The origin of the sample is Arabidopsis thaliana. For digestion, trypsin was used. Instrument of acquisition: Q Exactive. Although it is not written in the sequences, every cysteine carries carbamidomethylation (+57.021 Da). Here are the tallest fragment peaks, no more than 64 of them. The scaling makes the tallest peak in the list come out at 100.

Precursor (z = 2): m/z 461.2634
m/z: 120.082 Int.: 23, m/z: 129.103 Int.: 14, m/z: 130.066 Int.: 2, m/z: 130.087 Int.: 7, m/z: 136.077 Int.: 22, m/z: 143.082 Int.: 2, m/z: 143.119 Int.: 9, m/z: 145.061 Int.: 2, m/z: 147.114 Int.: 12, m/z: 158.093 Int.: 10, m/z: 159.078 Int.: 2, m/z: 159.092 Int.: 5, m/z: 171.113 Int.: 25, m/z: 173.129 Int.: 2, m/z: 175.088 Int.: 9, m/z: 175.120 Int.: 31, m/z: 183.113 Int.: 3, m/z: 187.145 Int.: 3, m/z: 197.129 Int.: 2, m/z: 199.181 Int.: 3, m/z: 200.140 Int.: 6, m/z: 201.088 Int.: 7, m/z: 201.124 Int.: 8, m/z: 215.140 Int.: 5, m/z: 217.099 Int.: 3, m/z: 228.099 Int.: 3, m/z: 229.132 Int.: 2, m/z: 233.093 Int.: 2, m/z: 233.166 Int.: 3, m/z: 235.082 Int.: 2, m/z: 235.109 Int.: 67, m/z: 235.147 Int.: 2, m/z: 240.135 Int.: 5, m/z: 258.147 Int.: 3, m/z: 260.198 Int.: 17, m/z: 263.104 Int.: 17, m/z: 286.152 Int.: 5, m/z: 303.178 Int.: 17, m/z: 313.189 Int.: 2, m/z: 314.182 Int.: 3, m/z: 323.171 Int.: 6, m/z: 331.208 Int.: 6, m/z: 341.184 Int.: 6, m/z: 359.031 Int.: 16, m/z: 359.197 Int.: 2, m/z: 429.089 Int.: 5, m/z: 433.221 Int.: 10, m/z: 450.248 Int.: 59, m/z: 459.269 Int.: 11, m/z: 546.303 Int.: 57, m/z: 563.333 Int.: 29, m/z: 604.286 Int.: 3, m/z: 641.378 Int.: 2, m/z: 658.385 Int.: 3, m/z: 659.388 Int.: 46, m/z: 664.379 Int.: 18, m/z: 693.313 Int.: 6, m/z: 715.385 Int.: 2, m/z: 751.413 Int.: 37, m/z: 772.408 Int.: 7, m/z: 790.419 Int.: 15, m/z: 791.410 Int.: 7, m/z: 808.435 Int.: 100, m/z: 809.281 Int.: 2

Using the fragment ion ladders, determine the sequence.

Precursor m/z = 461.2634, charge = 2+, neutral mass = 920.512 Da.

We read the y series from the C-terminus, starting from water plus a proton (19.018):
y1 175.120: +156.102 = R
y ion 303.178: +128.058 = maybe Q, or A + G; order not shown
y ion 450.248: +147.070 = F
y ion 563.333: +113.085 = L/I
y ion 664.379: +101.046 = T
y ion 751.413: +87.034 = S
y ion 808.435: +57.022 = G
Mass difference, last y ion to MH+: 113.08 = L/I

b ions, from the N-terminus, starting at a proton (1.007):
b2 171.113: +170.106 = maybe A + V, or G + L/I; order not shown
b3 258.147: +87.034 = S
b4 359.197: +101.050 = T

From these steps alone: LGSTLF<gap 128.058>R. Leu and Ile weigh the same, so both are written L.

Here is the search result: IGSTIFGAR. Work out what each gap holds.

GA weighs 128.059, for the gap of 128.058.
Whole peptide: calculated 920.508 Da, measured 920.512.

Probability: 0.99
Assigned peaks:
m/z 120.082: F immonium
m/z 143.119: a2
m/z 145.061: int(GS)
m/z 158.093: y1-NH3
m/z 171.113: b2
m/z 175.120: y1
m/z 187.145: int(TI-CO)
m/z 197.129: int(TI-H2O)
m/z 215.140: int(TI)
m/z 229.132: y2-NH3
m/z 240.135: b3-H2O
m/z 258.147: b3
m/z 286.152: y3-NH3
m/z 303.178: y3
m/z 341.184: b4-H2O
m/z 359.197: b4
m/z 433.221: y4-NH3
m/z 450.248: y4
m/z 546.303: y5-NH3
m/z 563.333: y5
m/z 664.379: y6
m/z 751.413: y7
m/z 790.419: y8-H2O
m/z 791.410: y8-NH3
m/z 808.435: y8